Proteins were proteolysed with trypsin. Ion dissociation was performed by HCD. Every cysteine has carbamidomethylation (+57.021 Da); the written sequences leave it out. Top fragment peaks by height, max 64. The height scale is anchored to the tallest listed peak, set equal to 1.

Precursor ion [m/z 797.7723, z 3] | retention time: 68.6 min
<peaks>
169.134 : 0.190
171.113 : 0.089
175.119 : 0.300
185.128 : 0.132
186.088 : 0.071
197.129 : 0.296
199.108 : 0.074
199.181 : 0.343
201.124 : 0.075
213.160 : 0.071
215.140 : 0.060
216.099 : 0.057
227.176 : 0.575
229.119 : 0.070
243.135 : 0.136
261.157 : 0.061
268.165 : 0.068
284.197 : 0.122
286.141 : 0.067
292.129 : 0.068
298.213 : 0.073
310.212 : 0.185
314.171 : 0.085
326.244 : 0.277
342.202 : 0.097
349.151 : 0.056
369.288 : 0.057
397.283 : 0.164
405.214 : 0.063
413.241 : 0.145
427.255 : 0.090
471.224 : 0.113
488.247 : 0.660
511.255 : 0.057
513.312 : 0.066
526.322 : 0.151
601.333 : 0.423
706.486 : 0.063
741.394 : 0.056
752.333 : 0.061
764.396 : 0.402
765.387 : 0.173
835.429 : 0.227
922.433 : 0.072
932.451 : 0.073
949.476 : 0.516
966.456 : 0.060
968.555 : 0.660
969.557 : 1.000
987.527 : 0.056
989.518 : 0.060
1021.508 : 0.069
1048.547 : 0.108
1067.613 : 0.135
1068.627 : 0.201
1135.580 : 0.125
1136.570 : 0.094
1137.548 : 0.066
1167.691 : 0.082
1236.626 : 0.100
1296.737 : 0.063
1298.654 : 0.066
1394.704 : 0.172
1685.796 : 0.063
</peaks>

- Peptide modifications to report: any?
  None to report.

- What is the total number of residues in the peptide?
  It has 22 residues.

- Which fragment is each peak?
  175.119 y1
488.247 y4
601.333 y5
764.396 y6
835.429 y7
949.476 y8
1048.547 y9
1135.580 y10
1236.626 y11
1394.704 y13
1685.796 y15
227.176 b2
326.244 b3
397.283 b4
706.486 b7
471.224 y4-NH3
932.451 y8-NH3
989.518 y18-NH3^2+
199.181 a2
369.288 a4
169.134 internal PV-CO
171.113 internal VA
186.088 internal QG
197.129 internal PV
199.108 internal PT
213.160 internal LV
268.165 internal VAP
284.197 internal LVA
292.129 internal YQ
310.212 internal PVI
349.151 internal YQG
405.214 internal IYQ

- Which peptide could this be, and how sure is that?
  ILVAPVIYQGTTSVNAYLPTDR (high)

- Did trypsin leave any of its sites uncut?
  Missed sites: 0.

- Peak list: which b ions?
  b2, b3, b4 and b7.

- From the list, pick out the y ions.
  y1, y4, y5, y6, y7, y8, y9, y10, y11, y13 and y15.